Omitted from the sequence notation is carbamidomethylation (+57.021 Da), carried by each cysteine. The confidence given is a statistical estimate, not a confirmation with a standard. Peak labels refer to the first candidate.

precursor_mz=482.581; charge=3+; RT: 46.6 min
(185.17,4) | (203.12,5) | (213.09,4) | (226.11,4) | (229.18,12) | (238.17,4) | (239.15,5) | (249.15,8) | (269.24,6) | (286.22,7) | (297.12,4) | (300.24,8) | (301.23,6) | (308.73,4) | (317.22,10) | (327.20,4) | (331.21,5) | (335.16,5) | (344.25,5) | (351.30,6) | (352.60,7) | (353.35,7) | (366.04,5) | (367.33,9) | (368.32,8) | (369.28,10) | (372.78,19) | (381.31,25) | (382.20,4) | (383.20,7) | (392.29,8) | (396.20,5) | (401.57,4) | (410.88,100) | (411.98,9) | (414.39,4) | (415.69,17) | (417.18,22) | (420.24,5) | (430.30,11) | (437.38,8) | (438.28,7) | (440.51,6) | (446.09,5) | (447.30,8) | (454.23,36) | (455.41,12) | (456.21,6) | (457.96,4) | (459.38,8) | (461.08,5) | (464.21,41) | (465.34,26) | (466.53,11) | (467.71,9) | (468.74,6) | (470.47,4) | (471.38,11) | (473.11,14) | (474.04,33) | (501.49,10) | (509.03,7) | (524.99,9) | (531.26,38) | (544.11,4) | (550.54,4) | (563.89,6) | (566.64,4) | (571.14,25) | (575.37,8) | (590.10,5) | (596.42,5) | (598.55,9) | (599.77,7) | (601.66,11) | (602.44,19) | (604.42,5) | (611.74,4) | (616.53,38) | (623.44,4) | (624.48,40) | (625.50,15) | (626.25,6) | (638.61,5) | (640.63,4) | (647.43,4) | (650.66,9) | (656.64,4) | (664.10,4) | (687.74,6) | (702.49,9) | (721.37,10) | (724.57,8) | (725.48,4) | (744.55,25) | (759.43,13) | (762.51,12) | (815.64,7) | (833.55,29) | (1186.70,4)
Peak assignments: y3 = 317.22, y4 = 430.30, y5 = 501.49, y6 = 616.53, y7++ = 344.25, y8 = 744.55, y8++ = 372.78, b3 = 327.20, b6 = 702.49, b7 = 759.43, b8++ = 415.69, b9++ = 473.11, b12 = 1186.70, b13++ = 650.66, b9-H2O++ = 464.21
Top hit: VNIEDMGADALGIK
Confidence in the match: confident, 99%
Could also be: none
Chemical formula: C61H104N16O22S; Share of listed intensity explained: 21%; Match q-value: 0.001; Neutral mass: 1444.721 Da

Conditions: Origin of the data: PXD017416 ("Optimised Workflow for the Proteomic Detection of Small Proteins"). Taxonomy: Bacillus subtilis subsp. subtilis str. 168. The sample: strain: 168 trp+; material: cells (intracellular proteins); extract: Lys-C digest; method: LTQ Orbitrap Elite, CID. Fragmentation was carried out by CID. Fragment m/z values are accurate only to about 0.5.